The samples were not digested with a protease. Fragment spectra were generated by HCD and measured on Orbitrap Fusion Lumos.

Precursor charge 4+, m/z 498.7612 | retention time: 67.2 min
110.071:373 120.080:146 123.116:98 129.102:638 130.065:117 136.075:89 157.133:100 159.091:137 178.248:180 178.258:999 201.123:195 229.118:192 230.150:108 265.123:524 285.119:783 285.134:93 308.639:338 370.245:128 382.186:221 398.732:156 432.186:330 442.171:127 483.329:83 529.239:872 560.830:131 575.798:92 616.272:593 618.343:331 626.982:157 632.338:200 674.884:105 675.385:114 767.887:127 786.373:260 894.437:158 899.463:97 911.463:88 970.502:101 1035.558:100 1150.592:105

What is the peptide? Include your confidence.
IDTKSYWKALGISPFHE (99%)

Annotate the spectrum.
* 110.07 = immonium H
* 120.08 = immonium F
* 136.08 = immonium Y
* 159.09 = immonium W
* 201.12 = a2
* 229.12 = b2
* 230.15 = TK internal
* 265.12 = y4^2
* 285.12 = y2
* 285.13 = FH internal
* 308.64 = y5^2
* 370.25 = KALG internal
* 382.19 = PFH internal
* 432.19 = y3
* 529.24 = y4
* 616.27 = y5
* 626.98 = y16^3
* 632.34 = b11^2
* 767.89 = y13^2
* 786.37 = y7
* 894.44 = b7
* 899.46 = y8
* 970.50 = y9

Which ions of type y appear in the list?
y2, y3, y4, y5, y7, y8, y9, y13 and y16.

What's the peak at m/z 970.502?
m/z 970.502 is y9: the last 9 residues (ALGISPFHE), charge 1+.